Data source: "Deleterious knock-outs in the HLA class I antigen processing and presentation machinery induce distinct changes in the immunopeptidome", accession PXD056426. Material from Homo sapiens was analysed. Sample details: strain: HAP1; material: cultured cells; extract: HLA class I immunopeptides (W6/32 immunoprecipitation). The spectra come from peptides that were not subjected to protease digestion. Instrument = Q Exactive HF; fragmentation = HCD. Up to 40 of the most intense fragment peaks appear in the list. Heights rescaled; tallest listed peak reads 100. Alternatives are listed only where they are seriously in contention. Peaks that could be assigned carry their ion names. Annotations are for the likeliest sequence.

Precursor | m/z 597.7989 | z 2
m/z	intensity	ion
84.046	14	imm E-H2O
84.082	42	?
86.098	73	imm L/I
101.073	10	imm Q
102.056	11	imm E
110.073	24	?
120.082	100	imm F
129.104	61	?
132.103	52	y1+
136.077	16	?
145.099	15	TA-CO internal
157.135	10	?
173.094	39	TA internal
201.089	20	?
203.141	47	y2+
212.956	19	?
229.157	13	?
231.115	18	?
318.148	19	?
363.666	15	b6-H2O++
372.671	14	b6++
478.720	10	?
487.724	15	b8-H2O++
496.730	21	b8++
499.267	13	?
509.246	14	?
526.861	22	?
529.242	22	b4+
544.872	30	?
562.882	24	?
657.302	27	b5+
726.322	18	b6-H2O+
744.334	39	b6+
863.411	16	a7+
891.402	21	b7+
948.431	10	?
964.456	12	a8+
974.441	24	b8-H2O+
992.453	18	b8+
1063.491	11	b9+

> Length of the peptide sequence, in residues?
10 residues.

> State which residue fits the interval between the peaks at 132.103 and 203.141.
The residue mass of alanine (A) is 71.037, which matches the gap of 71.038.

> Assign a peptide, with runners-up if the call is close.
REQDQSFTAL
Chance of being right: 99%
Alternative assignments: -

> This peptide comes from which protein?
Inhibitor of nuclear factor kappa-B kinase subunit beta (IKBKB, O14920), residues 728 to 737.

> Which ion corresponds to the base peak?
Peak m/z 120.082 -> imm F: the immonium ion of phenylalanine.